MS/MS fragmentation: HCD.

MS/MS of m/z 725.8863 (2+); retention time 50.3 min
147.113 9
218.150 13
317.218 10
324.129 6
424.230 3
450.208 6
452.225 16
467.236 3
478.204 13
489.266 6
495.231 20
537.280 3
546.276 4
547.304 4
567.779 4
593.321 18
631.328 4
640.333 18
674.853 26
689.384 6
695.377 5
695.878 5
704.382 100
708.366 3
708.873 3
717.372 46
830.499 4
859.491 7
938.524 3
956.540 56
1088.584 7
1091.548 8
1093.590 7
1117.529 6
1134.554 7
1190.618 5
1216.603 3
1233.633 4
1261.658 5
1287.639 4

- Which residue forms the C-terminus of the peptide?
  Residue: lysine (K).

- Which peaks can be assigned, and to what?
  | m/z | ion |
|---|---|
| 147.113 | y1 |
| 218.150 | y2 |
| 317.218 | y3 |
| 489.266 | y5 |
| 689.384 | y7 |
| 859.491 | y9 |
| 956.540 | y10 |
| 1093.590 | y11 |
| 547.304 | y11^2 |
| 640.333 | y13^2 |
| 495.231 | b4 |
| 1134.554 | b11 |
| 567.779 | b11^2 |
| 938.524 | y10-H2O |
| 1261.658 | y13-H2O |
| 631.328 | y13-H2O^2 |
| 478.204 | b4-NH3 |
| 1117.529 | b11-NH3 |
| 1216.603 | b12-NH3 |
| 1287.639 | b13-NH3 |
| 467.236 | a4 |
| 717.372 | prec-NH3^2 |
| 324.129 | int. GEH |

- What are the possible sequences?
  (+43.01)-KGEHPGLSIGDVAK (confidence 99%)

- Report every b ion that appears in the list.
  b4 and b11.

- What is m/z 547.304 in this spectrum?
  At m/z 547.304 the ion is y11^2, which denotes the last 11 residues (HPGLSIGDVAK), charge 2+.

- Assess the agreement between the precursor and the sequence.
  Theoretical m/z = 725.8861, thus error = +0.3 ppm.